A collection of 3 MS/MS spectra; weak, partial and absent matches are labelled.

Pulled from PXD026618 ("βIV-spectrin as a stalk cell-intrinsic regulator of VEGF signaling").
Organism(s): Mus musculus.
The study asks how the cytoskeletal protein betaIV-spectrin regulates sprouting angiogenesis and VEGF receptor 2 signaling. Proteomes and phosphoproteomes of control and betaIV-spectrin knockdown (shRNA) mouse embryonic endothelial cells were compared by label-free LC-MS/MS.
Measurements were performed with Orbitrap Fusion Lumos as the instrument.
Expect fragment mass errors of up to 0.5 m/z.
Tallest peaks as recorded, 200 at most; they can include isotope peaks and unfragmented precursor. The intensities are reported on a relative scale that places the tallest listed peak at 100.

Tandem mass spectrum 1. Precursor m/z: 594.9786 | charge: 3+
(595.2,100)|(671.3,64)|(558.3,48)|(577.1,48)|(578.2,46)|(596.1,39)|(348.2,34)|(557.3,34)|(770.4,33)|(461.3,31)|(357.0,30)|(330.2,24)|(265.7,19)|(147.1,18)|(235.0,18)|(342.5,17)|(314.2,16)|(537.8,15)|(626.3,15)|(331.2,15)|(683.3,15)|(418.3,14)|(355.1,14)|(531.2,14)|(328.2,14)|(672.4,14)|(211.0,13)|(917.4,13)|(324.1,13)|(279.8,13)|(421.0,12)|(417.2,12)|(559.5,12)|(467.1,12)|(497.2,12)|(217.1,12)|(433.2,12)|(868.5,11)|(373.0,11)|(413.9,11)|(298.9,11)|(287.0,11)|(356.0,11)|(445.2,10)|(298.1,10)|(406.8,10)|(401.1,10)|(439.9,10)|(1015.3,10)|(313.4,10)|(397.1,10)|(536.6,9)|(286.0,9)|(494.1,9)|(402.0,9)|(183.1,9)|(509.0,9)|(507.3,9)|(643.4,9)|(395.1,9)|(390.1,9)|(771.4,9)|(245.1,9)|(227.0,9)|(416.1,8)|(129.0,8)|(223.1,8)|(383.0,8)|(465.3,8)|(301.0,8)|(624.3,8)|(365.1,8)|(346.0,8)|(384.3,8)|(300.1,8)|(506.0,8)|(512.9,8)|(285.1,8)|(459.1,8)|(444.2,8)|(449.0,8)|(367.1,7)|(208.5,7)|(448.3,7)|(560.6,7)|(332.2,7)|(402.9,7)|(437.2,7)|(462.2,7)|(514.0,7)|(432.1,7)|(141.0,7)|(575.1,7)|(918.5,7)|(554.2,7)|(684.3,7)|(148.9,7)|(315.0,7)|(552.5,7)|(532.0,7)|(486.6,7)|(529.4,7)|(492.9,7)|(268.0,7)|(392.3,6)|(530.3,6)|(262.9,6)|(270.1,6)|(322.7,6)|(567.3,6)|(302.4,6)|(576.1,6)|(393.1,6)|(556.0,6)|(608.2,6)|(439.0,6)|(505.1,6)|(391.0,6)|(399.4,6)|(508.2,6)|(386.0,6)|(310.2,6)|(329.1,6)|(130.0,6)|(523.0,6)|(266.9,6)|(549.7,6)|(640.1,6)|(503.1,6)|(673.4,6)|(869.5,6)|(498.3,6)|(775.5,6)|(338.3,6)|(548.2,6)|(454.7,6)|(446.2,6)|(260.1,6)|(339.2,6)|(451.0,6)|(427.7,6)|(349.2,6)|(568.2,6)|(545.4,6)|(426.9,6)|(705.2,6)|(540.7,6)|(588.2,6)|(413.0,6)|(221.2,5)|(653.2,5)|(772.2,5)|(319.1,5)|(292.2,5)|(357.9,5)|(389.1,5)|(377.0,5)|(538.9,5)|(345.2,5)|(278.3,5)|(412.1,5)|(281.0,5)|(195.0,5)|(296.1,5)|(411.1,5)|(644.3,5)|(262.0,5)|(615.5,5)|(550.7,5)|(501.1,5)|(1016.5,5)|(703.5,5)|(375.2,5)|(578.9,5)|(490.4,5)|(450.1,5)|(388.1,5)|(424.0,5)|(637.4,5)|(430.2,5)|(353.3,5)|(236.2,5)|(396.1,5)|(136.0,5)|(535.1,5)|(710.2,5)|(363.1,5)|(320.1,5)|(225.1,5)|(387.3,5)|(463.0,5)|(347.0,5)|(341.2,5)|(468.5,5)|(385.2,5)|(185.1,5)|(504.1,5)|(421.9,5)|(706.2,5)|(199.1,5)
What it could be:
- LPHPILPFSGS[Phospho]PEALK (fairly confident, 95%)
- LPHPILPFS[Phospho]GSPEALK (doubtful, 5%)
Positional isomers that this scan does not fully resolve.
Modified residues: phosphorylation on S11; Source protein: FYVE, RhoGEF and PH domain-containing protein 6 (Fgd6, Q69ZL1); Protein positions: 547-562
Annotated peaks, taking the likeliest candidate: 147.1 = y1, 183.1 = a2, 260.1 = y2, 330.2 = b3-H2O, 331.2 = y3, 348.2 = b3, 445.2 = b4, 557.3 = y5, 558.3 = b5, 559.5 = b5 iso1, 671.3 = b6, 672.4 = b6 iso1, 770.4 = b15-H3PO4 2+ or y8-H3PO4

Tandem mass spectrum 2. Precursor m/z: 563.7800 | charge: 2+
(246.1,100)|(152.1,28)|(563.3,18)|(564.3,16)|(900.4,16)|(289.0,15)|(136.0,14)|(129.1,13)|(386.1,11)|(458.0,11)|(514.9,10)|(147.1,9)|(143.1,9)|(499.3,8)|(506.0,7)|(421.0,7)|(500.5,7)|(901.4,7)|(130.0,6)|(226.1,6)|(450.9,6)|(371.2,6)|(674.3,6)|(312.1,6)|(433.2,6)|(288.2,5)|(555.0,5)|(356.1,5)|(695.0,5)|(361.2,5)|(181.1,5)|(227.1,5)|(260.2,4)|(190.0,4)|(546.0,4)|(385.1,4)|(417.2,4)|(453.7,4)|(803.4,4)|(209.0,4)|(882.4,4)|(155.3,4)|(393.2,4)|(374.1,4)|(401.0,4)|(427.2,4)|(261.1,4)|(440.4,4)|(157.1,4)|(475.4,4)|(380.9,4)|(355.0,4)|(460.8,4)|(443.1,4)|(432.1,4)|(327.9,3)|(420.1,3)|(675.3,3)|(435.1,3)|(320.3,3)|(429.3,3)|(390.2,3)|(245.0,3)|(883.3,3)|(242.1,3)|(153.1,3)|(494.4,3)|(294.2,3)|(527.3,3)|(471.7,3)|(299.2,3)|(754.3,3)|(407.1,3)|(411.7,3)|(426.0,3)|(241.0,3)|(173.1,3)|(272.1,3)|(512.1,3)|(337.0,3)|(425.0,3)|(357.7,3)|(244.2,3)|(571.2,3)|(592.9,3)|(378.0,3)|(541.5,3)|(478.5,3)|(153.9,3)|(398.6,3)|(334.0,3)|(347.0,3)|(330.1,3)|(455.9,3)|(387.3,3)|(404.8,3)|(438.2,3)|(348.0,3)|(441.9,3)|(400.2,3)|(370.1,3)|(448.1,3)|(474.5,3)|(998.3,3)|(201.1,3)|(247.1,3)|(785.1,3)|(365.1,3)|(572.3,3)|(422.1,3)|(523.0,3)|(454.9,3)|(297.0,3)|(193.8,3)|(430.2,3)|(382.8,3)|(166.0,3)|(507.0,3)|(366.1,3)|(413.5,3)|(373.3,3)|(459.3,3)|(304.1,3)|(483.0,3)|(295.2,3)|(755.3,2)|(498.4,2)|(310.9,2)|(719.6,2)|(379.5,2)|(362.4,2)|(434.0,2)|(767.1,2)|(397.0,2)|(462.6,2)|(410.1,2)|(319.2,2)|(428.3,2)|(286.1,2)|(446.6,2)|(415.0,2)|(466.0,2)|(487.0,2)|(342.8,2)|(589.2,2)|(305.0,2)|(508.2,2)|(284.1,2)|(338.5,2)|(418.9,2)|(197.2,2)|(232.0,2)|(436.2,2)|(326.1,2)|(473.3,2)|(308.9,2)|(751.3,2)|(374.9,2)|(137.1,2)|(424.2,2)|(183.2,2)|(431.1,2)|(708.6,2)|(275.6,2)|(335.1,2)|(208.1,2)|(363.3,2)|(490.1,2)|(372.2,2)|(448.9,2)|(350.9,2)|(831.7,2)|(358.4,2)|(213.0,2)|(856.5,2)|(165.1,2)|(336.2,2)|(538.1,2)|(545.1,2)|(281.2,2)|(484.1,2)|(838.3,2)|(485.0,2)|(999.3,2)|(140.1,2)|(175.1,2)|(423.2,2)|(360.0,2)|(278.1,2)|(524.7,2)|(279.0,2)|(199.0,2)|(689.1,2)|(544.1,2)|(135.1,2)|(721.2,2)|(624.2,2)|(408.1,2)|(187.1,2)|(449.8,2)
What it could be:
- KPEFS[Phospho]PTLK (confident, 98%)
Modified residues: phosphorylation on S5; Source protein: Origin recognition complex subunit 6 (Orc6, Q9WUJ8); Protein positions: 202-210
Annotated peaks: 129.1 = y1-H2O, 147.1 = y1, 226.1 = b2, 260.2 = y2, 361.2 = y3, 458.0 = y4, 514.9 = prec-H3PO4 2+, 571.2 = b5-H3PO4, 674.3 = y6-H3PO4, 675.3 = y6-H3PO4 iso1, 803.4 = y7-H3PO4, 882.4 = b8-H3PO4, 900.4 = y8-H3PO4

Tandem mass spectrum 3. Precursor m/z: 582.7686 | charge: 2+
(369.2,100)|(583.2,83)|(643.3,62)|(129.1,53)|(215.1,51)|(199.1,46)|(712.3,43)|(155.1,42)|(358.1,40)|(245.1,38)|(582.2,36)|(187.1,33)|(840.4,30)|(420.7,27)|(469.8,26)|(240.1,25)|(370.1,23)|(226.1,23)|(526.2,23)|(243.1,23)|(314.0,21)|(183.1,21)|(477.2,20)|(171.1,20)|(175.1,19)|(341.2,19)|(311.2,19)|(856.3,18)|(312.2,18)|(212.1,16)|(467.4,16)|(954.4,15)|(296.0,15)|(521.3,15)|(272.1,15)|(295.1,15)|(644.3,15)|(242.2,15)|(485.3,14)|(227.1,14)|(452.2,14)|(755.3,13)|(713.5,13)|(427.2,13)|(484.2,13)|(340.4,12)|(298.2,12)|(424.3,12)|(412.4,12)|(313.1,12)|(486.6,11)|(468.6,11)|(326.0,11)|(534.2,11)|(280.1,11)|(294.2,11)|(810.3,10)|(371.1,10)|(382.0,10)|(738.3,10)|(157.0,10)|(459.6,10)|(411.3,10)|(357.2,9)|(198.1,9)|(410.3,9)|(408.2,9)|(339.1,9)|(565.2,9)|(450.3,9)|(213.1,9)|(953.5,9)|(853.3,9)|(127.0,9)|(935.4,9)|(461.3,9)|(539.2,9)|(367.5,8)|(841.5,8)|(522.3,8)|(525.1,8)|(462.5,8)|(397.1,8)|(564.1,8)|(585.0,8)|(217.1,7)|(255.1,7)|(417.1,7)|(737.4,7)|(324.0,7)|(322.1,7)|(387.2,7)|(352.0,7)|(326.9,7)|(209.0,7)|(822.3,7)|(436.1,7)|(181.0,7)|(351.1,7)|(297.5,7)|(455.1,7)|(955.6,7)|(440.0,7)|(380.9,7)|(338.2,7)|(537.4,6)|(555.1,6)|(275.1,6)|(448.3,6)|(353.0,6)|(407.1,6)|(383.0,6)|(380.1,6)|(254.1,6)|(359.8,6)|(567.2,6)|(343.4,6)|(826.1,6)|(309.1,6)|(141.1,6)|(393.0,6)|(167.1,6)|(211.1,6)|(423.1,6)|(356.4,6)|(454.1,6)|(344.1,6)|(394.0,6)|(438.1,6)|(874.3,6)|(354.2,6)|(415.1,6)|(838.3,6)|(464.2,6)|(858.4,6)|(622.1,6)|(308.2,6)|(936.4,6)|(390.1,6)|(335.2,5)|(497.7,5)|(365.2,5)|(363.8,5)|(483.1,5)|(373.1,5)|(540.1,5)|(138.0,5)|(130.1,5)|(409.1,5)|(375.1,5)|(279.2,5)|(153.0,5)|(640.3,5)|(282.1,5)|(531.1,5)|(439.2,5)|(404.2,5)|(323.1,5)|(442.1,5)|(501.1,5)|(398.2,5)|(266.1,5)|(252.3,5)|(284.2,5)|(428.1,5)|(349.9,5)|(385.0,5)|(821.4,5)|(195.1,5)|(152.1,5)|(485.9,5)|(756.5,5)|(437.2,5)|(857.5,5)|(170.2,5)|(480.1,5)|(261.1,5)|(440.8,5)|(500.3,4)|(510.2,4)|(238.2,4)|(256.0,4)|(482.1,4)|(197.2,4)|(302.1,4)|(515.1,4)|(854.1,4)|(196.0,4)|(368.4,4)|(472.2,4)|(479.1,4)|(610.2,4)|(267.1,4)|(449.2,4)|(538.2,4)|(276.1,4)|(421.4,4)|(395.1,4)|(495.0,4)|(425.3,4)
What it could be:
- IPTDTST[Phospho]PPR (leaning, 65%)
- IPTDTS[Phospho]TPPR (doubtful, 25%)
- IPTDT[Phospho]STPPR (doubtful, 5%)
Positional isomers that this scan does not fully resolve.
Source protein: Circadian locomoter output cycles protein kaput (Clock, O08785); Protein positions: 455-464
Annotated peaks, taking the likeliest candidate: 175.1 = y1, 183.1 = a2, 211.1 = b2, 272.1 = y2, 284.2 = a3, 294.2 = b3-H2O, 369.2 = y3, 370.1 = y3 iso1, 427.2 = b4, 428.1 = b4 iso1, 452.2 = y4-H3PO4, 539.2 = y5-H3PO4, 640.3 = y6-H3PO4, 738.3 = y6, 755.3 = y7-H3PO4, 756.5 = y7-H3PO4 iso1, 853.3 = y7, 854.1 = y7 iso1, 856.3 = y8-H3PO4, 857.5 = y8-H3PO4 iso1, 953.5 = y9-H3PO4, 954.4 = y8, 955.6 = y8 iso1